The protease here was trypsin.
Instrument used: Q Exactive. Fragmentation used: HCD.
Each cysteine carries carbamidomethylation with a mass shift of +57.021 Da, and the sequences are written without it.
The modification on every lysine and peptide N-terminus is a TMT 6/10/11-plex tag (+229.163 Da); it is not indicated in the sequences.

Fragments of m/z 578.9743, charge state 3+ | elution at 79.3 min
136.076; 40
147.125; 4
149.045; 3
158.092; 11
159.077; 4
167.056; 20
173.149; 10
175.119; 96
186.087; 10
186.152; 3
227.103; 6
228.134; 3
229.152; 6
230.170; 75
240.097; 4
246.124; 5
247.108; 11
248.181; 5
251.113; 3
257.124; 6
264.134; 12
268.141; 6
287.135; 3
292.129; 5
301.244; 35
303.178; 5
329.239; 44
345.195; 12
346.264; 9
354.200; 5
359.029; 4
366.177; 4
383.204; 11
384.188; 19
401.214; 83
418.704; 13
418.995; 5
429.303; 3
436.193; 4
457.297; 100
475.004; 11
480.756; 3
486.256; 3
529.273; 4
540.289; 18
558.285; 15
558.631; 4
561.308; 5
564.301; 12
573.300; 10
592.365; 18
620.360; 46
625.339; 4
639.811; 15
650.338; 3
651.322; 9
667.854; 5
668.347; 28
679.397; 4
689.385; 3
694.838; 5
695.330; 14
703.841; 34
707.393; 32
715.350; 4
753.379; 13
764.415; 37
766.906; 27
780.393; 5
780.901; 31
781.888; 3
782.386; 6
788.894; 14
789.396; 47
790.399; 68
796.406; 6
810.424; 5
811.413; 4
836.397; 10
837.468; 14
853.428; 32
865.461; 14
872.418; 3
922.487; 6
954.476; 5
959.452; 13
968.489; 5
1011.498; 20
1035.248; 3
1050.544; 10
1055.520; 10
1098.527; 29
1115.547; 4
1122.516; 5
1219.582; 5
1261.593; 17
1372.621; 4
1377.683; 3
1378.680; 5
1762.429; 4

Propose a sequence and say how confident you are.
VQYSGTGQQRPER
Confidence in the match: confident, 99%
Other candidates: none in contention

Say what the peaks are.
136.08 = imm. Y, 158.09 = y1-NH3, 159.08 = internal GT, 175.12 = y1, 186.09 = internal GQ, 227.10 = internal PE, 230.17 = cleaved tag, 257.12 = internal QQ, 264.13 = internal QY-CO, 287.14 = y2-NH3, 292.13 = internal QY, 301.24 = a1, 329.24 = b1, 383.20 = y3-H2O, 384.19 = y3-NH3, 401.21 = y3, 429.30 = a2, 457.30 = b2, 486.26 = y8²⁺, 540.29 = y4-NH3, 558.29 = y10²⁺, 573.30 = precursor-NH3³⁺, 592.37 = a3, 620.36 = b3, 639.81 = y11²⁺, 667.85 = b10²⁺, 668.35 = y5-NH3, 679.40 = a4, 689.39 = b4-H2O, 694.84 = y12-H2O²⁺, 695.33 = y12-NH3²⁺, 703.84 = y12²⁺, 707.39 = b4, 764.42 = b5, 780.90 = b12²⁺, 796.41 = y6-NH3, 837.47 = a6, 853.43 = y7-NH3, 865.46 = b6, 922.49 = b7, 954.48 = y8-NH3, 1011.50 = y9-NH3, 1050.54 = b8, 1098.53 = y10-NH3, 1115.55 = y10, 1261.59 = y11-NH3

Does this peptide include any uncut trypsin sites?
There are none.